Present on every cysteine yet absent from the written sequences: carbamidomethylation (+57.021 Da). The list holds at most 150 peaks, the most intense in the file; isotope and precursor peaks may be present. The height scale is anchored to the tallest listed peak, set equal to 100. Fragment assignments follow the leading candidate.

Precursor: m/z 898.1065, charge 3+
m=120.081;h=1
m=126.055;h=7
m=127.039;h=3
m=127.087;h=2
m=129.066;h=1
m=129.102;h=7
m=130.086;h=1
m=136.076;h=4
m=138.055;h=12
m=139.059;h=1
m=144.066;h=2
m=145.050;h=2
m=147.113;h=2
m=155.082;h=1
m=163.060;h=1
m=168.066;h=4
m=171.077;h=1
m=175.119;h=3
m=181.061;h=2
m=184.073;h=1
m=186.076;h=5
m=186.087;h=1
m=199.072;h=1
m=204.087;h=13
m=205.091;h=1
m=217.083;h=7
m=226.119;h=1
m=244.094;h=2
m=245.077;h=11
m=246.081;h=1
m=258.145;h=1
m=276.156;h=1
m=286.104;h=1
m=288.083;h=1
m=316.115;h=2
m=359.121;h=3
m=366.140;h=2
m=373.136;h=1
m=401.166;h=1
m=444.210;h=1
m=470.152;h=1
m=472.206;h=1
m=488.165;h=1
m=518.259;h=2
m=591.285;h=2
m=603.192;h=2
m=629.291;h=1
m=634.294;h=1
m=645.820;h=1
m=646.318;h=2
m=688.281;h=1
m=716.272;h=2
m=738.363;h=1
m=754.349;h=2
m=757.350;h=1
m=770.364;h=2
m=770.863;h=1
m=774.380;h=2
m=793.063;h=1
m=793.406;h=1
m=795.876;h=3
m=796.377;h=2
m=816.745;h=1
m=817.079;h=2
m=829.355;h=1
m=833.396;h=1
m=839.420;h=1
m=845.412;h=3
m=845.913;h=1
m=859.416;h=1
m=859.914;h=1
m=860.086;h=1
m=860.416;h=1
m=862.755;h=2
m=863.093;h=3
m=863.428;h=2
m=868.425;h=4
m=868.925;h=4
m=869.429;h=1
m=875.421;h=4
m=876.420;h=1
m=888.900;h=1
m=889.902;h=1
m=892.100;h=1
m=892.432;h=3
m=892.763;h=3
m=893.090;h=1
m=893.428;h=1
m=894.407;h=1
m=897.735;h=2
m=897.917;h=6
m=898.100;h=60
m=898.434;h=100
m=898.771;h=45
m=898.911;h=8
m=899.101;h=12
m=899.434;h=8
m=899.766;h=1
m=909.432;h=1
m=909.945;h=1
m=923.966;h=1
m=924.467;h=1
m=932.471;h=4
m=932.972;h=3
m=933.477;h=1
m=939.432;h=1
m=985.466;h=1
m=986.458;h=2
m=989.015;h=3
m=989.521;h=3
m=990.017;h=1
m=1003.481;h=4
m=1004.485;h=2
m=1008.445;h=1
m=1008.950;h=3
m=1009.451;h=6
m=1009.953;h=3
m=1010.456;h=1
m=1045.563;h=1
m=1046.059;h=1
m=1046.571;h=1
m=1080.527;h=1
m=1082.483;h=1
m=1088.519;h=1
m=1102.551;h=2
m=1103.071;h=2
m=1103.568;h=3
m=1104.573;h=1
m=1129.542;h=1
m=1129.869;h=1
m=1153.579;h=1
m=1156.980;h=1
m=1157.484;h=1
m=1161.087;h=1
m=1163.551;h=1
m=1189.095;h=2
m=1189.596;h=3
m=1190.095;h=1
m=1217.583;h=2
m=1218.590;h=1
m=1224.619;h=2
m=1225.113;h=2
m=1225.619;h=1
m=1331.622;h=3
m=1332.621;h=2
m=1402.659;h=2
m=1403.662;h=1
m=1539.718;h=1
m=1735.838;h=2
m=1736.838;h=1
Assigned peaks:
mz,ion
147.113,y1 +K
276.156,y2 +E
518.259,y4 +NQ
646.318,y5 +Q
774.380,y6 +Q
875.421,y7 +T
1003.481,y8 +Q
1102.551,y9 +V
1217.583,y10 +D
1331.622,y11 +N
1402.659,y12 +A
1539.718,y13 +H
770.364,y13^2
1735.838,y15 +PV
868.425,y15^2
932.471,y16^2 +K
989.015,y17^2 +I
1045.563,y18^2 +I
1103.071,y19^2 +D
1189.095,y21^2 +GD
793.063,y21^3
1224.619,y22^2 +A
816.745,y22^3
245.077,b2 +DE
316.115,b3 +A
373.136,b4 +G
488.165,b5 +D
603.192,b6 +D
716.272,b7 +I
829.355,b8 +I
1153.579,b11 +KPV
645.820,b12^2 +H
738.363,b14^2 +AN
795.876,b15^2 +D
845.412,b16^2 +V
909.432,b17^2 +Q
129.102,y1-H2O
130.086,y1-NH3
258.145,y2-H2O
629.291,y5-NH3
757.350,y6-NH3
985.466,y8-H2O
986.458,y8-NH3
859.416,y15-H2O^2
859.914,y15-NH3^2
923.966,y16-NH3^2
470.152,b5-H2O
217.083,a2
688.281,a7
892.100,precursor-H2O^3
892.432,precursor-NH3^3
898.100,precursor^3
129.066,internal AG
186.087,internal AN
244.094,internal AGD
288.083,internal GDD
359.121,internal AGDD
401.166,internal GDDI
444.210,internal DVQT
634.294,internal PVHAND
246.081,b2 13C
770.863,y13^2 13C
796.377,b15^2 13C
817.079,y22^3 13C
845.913,b16^2 13C
860.416,y15-NH3^2 13C
868.925,y15^2 13C
869.429,y15^2 13C2
876.420,y7 13C
892.763,precursor-NH3^3 13C
893.090,precursor-NH3^3 13C2
893.428,precursor-NH3^3 13C3
898.434,precursor^3 13C
898.771,precursor^3 13C2
899.101,precursor^3 13C3
924.467,y16-NH3^2 13C
932.972,y16^2 13C
933.477,y16^2 13C2
989.521,y17^2 13C
990.017,y17^2 13C2
1004.485,y8 13C
1046.059,y18^2 13C
1103.568,y19^2 13C
1189.596,y21^2 13C
1190.095,y21^2 13C2
1218.590,y10 13C
1225.113,y22^2 13C
1225.619,y22^2 13C2
1332.621,y11 13C
1403.662,y12 13C
1736.838,y15 13C
Possible peptides: {"DEAGDDIIKPVHANDVQTQQNQEK": 0.99}
Modified residues: none; Chemical formula: C111H178N34O44; Monoisotopic mass: 2691.2736 Da; Matched intensity: 73%; Backbone bonds with an ion: 20 of 23; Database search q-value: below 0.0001; Species: Bombyx mori; Measured neutral mass: 2691.298 Da; Residues the ladder does not order: D1-E2, P10-V11, N21-Q22

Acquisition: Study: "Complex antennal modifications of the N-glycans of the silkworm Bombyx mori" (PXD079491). This sample is of Bombyx mori origin. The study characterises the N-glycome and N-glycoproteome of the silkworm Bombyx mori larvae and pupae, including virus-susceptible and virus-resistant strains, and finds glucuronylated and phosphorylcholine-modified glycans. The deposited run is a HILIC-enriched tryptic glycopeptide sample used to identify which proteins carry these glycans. Recorded for this sample: extract: HILIC glycopeptide enrichment, trypsin in-solution digest. Protease: trypsin. Precursors were fragmented using HCD; instrument: Q Exactive HF.